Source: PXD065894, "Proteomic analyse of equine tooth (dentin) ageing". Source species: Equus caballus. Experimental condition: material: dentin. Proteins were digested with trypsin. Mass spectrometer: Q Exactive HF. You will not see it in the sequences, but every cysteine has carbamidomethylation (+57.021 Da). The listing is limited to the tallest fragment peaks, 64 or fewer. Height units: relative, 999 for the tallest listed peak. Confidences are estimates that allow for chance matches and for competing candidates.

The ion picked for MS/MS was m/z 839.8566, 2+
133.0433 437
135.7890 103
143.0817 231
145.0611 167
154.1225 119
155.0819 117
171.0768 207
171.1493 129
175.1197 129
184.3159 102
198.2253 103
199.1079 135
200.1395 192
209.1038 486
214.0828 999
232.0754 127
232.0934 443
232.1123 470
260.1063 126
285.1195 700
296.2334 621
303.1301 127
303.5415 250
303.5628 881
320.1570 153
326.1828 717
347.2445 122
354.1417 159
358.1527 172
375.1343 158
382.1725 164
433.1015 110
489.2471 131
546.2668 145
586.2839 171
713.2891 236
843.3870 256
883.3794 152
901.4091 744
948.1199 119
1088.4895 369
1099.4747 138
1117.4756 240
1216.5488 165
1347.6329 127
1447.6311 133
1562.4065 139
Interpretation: SGSACVDTPEEGYHAV
Certainty: confident, 99%
Could also be: -
Calculated mass: 1677.6941 Da
Mass error: +2.7 ppm
Intensity explained: 58%
Bonds covered: 9 of 15
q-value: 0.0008
Source protein: Serotransferrin (TF, P27425)
Neutral mass: 1677.699 Da
Peptide ends: one end was not made by the enzyme
Peak labels: 326.1828: y3 +HAV | 489.2471: y4 +Y | 546.2668: y5 +G | 901.4091: y8 +PEE | 1117.4756: y10 +DT | 1216.5488: y11 +V | 1447.6311: y13 +AC | 145.0611: b2 +SG | 232.0934: b3 +S | 303.1301: b4 +A | 1099.4747: y10-H2O | 214.0828: b3-H2O | 285.1195: b4-H2O | 199.1079: internal TP | 209.1038: internal HA | 232.0754: internal AC | 232.1123: internal CV-CO | 260.1063: internal CV | 358.1527: internal GYH | 375.1343: internal CVD | 713.2891: internal PEEGYH | 133.0433: imm C(cam)